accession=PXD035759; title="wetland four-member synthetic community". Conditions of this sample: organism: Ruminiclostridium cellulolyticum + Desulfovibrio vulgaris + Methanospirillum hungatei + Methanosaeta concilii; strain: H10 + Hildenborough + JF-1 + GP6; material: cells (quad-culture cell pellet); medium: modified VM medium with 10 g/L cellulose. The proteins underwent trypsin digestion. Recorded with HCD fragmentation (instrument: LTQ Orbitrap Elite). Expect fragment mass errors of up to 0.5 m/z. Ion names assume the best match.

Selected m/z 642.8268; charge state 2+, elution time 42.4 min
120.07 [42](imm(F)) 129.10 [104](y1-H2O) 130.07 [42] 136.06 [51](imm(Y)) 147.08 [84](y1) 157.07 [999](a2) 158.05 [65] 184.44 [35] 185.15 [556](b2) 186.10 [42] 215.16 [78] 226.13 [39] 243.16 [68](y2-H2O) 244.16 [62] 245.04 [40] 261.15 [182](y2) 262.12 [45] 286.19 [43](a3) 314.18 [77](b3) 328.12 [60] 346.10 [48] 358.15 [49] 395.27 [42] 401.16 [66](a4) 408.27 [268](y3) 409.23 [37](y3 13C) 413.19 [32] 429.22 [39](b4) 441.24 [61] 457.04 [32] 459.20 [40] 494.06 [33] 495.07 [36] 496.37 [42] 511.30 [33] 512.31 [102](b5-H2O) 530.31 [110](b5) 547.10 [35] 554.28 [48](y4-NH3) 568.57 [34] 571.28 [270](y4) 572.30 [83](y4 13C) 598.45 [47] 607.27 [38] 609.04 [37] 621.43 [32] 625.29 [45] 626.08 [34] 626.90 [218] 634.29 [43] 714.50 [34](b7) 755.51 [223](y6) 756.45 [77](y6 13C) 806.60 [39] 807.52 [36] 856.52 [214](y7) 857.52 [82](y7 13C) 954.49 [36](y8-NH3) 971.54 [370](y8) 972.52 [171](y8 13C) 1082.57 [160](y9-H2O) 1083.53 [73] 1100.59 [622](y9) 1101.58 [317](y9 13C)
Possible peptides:
  ALEDTLAYFNK: high, 99%
Modified residues: none
Formula: C59H89N13O19
Share of listed intensity explained: 77%
Bonds covered: 8 of 10
Taxon: Ruminiclostridium cellulolyticum
Neutral mass: 1283.639 Da
Order not fixed by the main ion series: A1-L2, L6-A7